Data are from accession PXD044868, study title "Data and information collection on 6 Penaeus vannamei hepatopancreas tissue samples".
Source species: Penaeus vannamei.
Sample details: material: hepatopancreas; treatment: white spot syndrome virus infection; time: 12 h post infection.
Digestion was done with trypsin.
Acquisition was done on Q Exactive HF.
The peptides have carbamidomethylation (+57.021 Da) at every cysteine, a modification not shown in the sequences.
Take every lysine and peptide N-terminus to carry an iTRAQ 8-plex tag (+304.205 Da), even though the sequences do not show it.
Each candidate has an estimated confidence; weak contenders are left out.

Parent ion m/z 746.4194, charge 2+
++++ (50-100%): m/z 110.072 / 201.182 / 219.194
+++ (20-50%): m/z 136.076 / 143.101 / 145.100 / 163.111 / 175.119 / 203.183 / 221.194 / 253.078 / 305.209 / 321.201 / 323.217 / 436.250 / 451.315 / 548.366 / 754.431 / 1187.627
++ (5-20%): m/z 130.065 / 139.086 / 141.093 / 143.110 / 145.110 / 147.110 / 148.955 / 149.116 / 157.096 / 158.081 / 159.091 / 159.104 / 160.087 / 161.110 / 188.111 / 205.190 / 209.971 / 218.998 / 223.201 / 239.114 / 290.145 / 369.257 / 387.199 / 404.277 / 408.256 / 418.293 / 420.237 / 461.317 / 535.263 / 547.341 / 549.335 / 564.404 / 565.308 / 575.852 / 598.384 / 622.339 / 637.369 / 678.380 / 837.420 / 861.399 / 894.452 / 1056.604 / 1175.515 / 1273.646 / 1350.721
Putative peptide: MLETDFK - 0.90
Mods: only the fixed ones | Elemental formula: C53[13C]14H110N14[15N]2O19S | Matched intensity: 15% | Bond coverage: 5 of 6 | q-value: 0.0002 | Protein: Failed axon connections-like (C7M84_007203, A0A423TD11) | Order not shown by the fragments: T4-D5
Peak labels: {"y1": 451.315, "y2": 598.384, "y6": 1056.604, "b1": 436.250, "b2": 549.335, "b3": 678.380, "b5": 894.452, "a1": 408.256, "tag ion": 305.209}